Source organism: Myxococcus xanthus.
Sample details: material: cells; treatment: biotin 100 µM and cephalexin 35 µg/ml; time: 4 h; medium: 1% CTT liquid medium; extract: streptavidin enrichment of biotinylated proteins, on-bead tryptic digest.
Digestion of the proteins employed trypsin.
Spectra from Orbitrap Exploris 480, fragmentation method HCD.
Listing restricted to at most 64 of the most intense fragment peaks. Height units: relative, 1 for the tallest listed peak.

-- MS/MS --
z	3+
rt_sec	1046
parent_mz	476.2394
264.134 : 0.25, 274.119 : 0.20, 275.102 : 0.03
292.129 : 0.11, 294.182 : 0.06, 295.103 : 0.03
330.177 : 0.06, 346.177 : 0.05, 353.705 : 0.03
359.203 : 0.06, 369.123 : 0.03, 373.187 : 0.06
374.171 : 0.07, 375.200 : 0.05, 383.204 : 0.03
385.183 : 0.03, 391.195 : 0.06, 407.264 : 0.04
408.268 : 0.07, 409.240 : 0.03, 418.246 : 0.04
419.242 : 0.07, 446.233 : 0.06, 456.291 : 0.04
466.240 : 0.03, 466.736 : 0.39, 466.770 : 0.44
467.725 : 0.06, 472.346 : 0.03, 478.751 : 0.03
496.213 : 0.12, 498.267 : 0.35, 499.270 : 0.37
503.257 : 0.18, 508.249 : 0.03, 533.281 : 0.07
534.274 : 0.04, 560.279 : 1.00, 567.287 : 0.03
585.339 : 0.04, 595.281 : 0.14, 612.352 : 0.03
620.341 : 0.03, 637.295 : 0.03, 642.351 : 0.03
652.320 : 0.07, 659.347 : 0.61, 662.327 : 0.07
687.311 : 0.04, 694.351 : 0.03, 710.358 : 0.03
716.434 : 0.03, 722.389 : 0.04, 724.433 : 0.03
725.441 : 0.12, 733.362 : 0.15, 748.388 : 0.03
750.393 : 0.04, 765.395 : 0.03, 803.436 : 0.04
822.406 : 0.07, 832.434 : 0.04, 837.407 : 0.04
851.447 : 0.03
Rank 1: HTEQVVAENPFR, probability 90%
Modified residues: none
Chemical formula: C62H95N19O20
Calculated mass: 1425.7001 Da
Mass error: -2.6 ppm
Matched intensity: 12%
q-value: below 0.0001
Protein's organism: Myxococcus xanthus
Order not fixed by the main ion series: H1-Q4, P10-R12
Fragment matches: 383.204 is b7++, 419.242 is y3, 496.213 is b4, 533.281 is y4, 567.287 is a5, 595.281 is b5, 662.327 is y5, 694.351 is b6, 733.362 is y6, 765.395 is b7, 832.434 is y7